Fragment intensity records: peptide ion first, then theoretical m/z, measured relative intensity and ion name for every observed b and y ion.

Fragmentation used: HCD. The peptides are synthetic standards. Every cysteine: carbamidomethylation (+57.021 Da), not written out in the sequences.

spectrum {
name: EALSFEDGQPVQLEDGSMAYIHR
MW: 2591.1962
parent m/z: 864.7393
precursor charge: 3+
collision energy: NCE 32
Ion m/z	height	Annotation
175.119	42	y_1+
201.087	100	b_2+
312.178	45	y_2+
314.171	23	b_3+
330.185	7	y_5++
401.203	10	b_4+
425.262	36	y_3+
439.221	2	y_7++
467.732	6	y_8++
525.245	4	y_9++
548.271	4	b_5+
588.325	35	y_4+
589.767	3	y_10++
646.309	4	y_11++
659.362	35	y_5+
677.314	5	b_6+
710.338	12	y_12++
759.872	3	y_13++
790.403	23	y_6+
792.341	5	b_7+
808.398	87	y_14++
849.362	4	b_8+
872.428	1	y_15++
877.435	13	y_7+
900.939	9	y_16++
934.456	69	y_8+
958.452	8	y_17++
977.421	14	b_9+
1022.973	9	y_18++
1049.483	60	y_9+
1096.507	3	y_19++
1140.024	6	y_20++
1173.542	3	b_11+
1178.526	66	y_10+
1291.610	56	y_11+
1301.601	2	b_12+
1419.669	36	y_12+
1518.737	6	y_13+
1615.790	41	y_14+
}

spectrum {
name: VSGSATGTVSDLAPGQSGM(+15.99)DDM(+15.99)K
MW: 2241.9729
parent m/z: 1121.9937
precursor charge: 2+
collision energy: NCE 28
Ion m/z	height	Annotation
294.148	6	y_2+
402.198	1	b_5+
409.175	1	y_3+
503.246	2	b_6+
524.202	1	y_4+
661.315	5	b_8+
728.259	5	y_6+
760.384	2	b_9+
815.291	9	y_7+
962.443	5	b_11+
1000.371	6	y_9+
1075.527	2	b_12+
1097.424	100	y_10+
1146.564	8	b_13+
1168.461	20	y_11+
1281.545	7	y_12+
1396.572	5	y_13+
1483.604	17	y_14+
1582.672	2	y_15+
1683.720	2	y_16+
1740.741	2	y_17+
}

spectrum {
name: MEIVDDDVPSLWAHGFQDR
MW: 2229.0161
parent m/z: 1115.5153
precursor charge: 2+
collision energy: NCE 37
Ion m/z	height	Annotation
175.119	18	y_1+
261.090	100	b_2+
374.174	31	b_3+
473.243	5	b_4+
622.294	17	y_5+
657.323	8	y_11++
759.353	22	y_6+
818.324	7	b_7+
830.390	20	y_7+
1016.470	15	y_8+
1129.554	6	y_9+
1216.586	8	y_10+
1313.639	60	y_11+
1412.707	5	y_12+
1527.734	6	y_13+
}

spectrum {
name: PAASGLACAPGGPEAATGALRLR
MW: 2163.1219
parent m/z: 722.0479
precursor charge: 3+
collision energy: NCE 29
Ion m/z	height	Annotation
169.097	44	b_2+
175.119	19	y_1+
240.134	35	b_3+
327.166	19	b_4+
384.188	12	b_5+
497.272	16	b_6+
568.309	8	b_7+
683.383	75	y_14++
718.902	32	y_15++
728.340	8	b_8+
798.917	74	y_16++
834.436	100	y_17++
890.978	17	y_18++
919.489	31	y_19++
963.005	51	y_20++
998.523	51	y_21++
1034.042	27	y_22++
}

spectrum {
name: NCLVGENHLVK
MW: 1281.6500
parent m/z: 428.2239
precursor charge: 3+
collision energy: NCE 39
Ion m/z	height	Annotation
147.113	100	y_1+
246.181	47	y_2+
248.666	7	y_4++
275.081	55	b_2+
305.687	12	y_5++
359.265	33	y_3+
388.165	16	b_3+
398.719	54	y_7++
448.253	16	y_8++
496.324	29	y_4+
610.367	35	y_5+
739.410	13	y_6+
796.431	100	y_7+
895.500	10	y_8+
}